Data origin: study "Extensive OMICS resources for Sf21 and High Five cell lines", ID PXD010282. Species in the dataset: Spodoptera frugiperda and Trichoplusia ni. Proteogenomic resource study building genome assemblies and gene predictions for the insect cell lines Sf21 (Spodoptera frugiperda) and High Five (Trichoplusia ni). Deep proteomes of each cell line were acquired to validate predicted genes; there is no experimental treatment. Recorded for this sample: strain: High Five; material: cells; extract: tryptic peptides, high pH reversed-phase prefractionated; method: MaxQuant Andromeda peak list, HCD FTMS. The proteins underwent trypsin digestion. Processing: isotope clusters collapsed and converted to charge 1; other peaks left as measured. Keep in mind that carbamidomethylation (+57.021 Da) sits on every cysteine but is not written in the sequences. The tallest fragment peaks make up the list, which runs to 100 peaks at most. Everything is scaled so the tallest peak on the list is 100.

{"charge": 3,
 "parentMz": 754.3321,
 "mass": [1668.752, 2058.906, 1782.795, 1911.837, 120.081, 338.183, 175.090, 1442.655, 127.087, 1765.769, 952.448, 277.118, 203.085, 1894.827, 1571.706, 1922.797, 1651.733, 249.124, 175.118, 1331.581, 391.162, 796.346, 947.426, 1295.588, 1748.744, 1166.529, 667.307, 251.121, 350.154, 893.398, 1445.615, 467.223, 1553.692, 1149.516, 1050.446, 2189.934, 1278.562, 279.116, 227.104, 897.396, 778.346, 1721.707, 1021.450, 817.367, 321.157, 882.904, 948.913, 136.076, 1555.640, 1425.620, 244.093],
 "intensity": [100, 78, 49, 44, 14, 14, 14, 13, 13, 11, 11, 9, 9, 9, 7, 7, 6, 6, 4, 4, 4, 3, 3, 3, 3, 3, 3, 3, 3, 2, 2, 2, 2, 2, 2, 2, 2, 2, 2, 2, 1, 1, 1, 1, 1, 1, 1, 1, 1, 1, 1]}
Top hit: AMFENPEFEVDREAEEYR (99%)
Modifications: none
Elemental formula: C98H141N25O35S
Calculated monoisotopic mass: 2259.9743 Da
Error: +0.1 ppm
Share of listed intensity explained: 91%
Backbone bonds with an ion: 14 of 17
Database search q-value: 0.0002
Protein: Nucleolar protein 10 (LOC113501403, A0A7E5WCF9)
Position in protein: 481-498
Observed mass: 2259.974 Da
Peak annotations: 120.08 immonium F, 136.08 immonium Y, 175.09 a2, 175.12 y1, 203.09 b2, 227.10 int. PE, 244.09 int. EN, 249.12 int. FE-CO, 251.12 int. MF-CO, 277.12 int. FE, 279.12 int. MF, 321.16 y2-NH3, 338.18 y2, 350.15 b3, 391.16 int. FEN, 467.22 y3, 667.31 y5, 796.35 y6, 882.90 y14-H2O^2, 952.45 y7, 1021.45 y16-NH3^2, 1050.45 y8-NH3, 1149.52 y9-NH3, 1278.56 y10-NH3, 1295.59 y10, 1425.62 y11-NH3, 1442.66 y11, 1553.69 y12-H2O, 1571.71 y12, 1651.73 y13-NH3, 1668.75 y13, 1765.77 y14-NH3, 1782.80 y14, 1894.83 y15-NH3, 1911.84 y15, 2058.91 y16, 2189.93 y17